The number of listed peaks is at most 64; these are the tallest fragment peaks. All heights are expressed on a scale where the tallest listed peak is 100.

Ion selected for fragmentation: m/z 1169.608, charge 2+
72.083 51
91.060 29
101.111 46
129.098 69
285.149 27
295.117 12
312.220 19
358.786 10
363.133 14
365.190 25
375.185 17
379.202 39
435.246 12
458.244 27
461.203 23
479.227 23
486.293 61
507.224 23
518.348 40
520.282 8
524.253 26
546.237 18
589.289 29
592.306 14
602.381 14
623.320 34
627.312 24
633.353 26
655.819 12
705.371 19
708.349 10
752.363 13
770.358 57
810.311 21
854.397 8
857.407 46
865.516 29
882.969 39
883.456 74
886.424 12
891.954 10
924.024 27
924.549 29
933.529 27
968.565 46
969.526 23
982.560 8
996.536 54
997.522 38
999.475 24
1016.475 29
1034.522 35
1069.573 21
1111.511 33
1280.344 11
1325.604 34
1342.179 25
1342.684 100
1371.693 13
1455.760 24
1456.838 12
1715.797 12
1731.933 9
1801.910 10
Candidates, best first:
1. KYDLSYLIPYNGNVAAVFYK, probability 90%
Mods: none
Chemical formula: C113H164N24O30
Explained intensity: 34%
Bonds covered: 7 of 19
Species: Apis mellifera
Observed mass: 2337.201 Da
Order taken from the database: K1-L4, Y10-A16, V17-K20
Ion assignments:
72.083 51 immonium V
91.060 29 ?
101.111 46 ?
129.098 69 ?
285.149 27 ?
295.117 12 ?
312.220 19 ?
358.786 10 ?
363.133 14 ?
365.190 25 ?
375.185 17 ?
379.202 39 a3
435.246 12 ?
458.244 27 ?
461.203 23 ?
479.227 23 ?
486.293 61 ?
507.224 23 ?
518.348 40 ?
520.282 8 b4
524.253 26 ?
546.237 18 int PYNGN
589.289 29 b5-H2O
592.306 14 ?
602.381 14 ?
623.320 34 y11++
627.312 24 ?
633.353 26 ?
655.819 12 ?
705.371 19 b12-H2O++
708.349 10 ?
752.363 13 b6-H2O
770.358 57 b6
810.311 21 ?
854.397 8 ?
857.407 46 ?
865.516 29 ?
882.969 39 b16-H2O++
883.456 74 b7
886.424 12 ?
891.954 10 b16++
924.024 27 ?
924.549 29 ?
933.529 27 ?
968.565 46 ?
969.526 23 ?
982.560 8 ?
996.536 54 b8
997.522 38 ?
999.475 24 ?
1016.475 29 ?
1034.522 35 ?
1069.573 21 ?
1111.511 33 ?
1280.344 11 ?
1325.604 34 ?
1342.179 25 ?
1342.684 100 y12
1371.693 13 ?
1455.760 24 y13
1456.838 12 ?
1715.797 12 ?
1731.933 9 y15
1801.910 10 y16-NH3

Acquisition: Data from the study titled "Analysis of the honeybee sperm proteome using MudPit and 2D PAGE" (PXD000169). Sampled organism(s): Apis mellifera. The sample: material: sperm; time: adult male, 2-3 weeks after emergence; method: MudPIT, strong cation exchange then C18, Agilent QTOF. Peptides were generated by digestion with trypsin.